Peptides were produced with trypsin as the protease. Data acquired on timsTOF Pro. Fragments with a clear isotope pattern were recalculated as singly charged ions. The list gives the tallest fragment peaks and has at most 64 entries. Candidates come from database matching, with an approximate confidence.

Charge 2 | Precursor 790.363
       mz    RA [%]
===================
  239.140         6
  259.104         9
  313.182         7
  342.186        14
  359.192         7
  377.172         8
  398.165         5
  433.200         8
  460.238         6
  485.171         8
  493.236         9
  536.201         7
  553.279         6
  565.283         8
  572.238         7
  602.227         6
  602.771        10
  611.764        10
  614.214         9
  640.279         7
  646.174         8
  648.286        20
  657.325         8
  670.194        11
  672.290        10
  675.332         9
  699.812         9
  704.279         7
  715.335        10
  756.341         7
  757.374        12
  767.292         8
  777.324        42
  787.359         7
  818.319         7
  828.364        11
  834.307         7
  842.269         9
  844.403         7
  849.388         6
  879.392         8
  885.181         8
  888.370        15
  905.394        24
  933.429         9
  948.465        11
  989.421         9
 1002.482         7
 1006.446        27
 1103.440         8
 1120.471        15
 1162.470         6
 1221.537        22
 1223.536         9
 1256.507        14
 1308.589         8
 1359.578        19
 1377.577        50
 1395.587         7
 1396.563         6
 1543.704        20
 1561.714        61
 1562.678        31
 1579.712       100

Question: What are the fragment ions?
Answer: 433.200: y3 +EER | 648.286: y5 +SQ | 777.324: y6 +E | 905.394: y7 +Q | 1006.446: y8 +T | 1120.471: y9 +N | 1221.537: y10 +T | 1308.589: y11 +S | 1395.587: y12 +S | 359.192: b4 | 460.238: b5 +T | 675.332: b7 +NT | 888.370: y7-17 | 989.421: y8-17 | 1103.440: y9-17 | 1377.577: y12-18 | 657.325: b7-18 | 1579.712: p

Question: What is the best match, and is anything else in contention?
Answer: LASSTNTQESQEER
Assignment confidence: firm, 99%

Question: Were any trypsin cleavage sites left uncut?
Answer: No, none.

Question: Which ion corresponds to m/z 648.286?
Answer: m/z 648.286 is identified as y5, representing the last 5 residues (SQEER), charge 1+.

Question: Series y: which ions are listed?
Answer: y3, y5, y6, y7, y8, y9, y10, y11 and y12.

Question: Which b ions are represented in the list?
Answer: b4, b5 and b7.